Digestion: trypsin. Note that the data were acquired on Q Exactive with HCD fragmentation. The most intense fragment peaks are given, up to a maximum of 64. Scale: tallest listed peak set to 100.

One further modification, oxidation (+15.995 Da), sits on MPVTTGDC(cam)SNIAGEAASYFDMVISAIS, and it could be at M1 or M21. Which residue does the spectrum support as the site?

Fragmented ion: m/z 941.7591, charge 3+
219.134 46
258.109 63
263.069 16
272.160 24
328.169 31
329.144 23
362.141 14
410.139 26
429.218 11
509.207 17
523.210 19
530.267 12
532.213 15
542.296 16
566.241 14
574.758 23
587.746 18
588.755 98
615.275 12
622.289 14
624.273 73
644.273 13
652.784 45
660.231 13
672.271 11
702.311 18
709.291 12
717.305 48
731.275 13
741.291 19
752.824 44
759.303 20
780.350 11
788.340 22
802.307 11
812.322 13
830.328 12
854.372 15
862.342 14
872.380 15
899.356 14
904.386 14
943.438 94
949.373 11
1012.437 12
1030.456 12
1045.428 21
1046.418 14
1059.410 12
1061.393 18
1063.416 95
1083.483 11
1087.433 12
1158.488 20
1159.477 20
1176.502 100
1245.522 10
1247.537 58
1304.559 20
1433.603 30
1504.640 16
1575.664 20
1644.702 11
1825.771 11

Ion evidence (b10 at 1063.416, b11 at 1176.502 and b12 at 1247.537) fits M21, not M1. Modified at M21: MPVTTGDC(cam)SNIAGEAASYFDM(ox)VISAIS.

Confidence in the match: 90%
Next best: PMVTTGDC(cam)SNIAGEAASYFDM(ox)VISAIS, 5%
Annotated peaks (first sequence): 1176.502 b11; 1063.416 b10; 258.109 int. AGE; 1247.537 b12; 219.134 y2; 328.169 b3; 1433.603 b14; 410.139 int. FDM(ox); 272.160 y3-H2O; 329.144 int. AGEA; 1158.488 b11-H2O; 1575.664 b16; 1159.477 b11-NH3; 1304.559 b13; 702.311 b7; 509.207 int. FDM(ox)V; 1504.640 b15; 862.342 b8; 362.141 int. DM(ox)V; 530.267 b5; 1644.702 b17-H2O; 1825.771 b18; 429.218 b4; 949.373 b9